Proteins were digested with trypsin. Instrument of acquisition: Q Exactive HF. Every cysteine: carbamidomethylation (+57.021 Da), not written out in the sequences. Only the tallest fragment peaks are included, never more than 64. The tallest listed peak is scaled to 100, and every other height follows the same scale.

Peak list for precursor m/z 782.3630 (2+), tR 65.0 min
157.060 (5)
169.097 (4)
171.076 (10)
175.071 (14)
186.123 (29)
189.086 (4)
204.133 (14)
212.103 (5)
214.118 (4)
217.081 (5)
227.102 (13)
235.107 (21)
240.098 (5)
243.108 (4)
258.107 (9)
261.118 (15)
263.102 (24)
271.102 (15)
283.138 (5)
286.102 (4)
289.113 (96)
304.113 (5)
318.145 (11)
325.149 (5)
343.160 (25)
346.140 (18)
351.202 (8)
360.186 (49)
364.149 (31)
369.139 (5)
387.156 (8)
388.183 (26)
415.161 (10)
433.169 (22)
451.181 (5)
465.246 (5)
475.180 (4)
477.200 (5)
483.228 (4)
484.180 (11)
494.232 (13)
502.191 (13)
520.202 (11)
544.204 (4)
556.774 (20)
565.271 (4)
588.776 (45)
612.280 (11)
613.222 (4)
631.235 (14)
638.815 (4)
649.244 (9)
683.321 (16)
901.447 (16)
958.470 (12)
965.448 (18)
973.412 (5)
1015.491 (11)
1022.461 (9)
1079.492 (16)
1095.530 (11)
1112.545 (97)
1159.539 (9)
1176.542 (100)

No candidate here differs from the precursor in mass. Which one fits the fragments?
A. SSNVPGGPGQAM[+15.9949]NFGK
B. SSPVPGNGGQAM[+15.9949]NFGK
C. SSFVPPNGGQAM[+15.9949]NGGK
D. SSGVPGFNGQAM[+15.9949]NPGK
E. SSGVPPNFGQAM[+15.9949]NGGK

A. Looking at matched b and y ions, we get 14 for A, 6 for B, 2 for C, 3 for D and 2 for E.

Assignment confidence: 0.99
Fragment ions: 157.060 = b2-18 | 175.071 = b2 | 186.123 = y2-18 | 204.133 = y2 | 212.103 = internal PGG | 214.118 = internal NV | 261.118 = a3 | 271.102 = b3-18 | 283.138 = internal PGQ | 289.113 = b3 | 351.202 = y3 | 360.186 = a4 | 388.183 = b4 | 465.246 = y4 | 483.228 = y9(2+) | 494.232 = internal PGGPGQ | 556.774 = y12-64(2+) | 588.776 = y12(2+) | 612.280 = y5 | 683.321 = y6 | 901.447 = y9-64 | 958.470 = y10-64 | 965.448 = y9 | 1015.491 = y11-64 | 1022.461 = y10 | 1079.492 = y11 | 1112.545 = y12-64 | 1176.542 = y12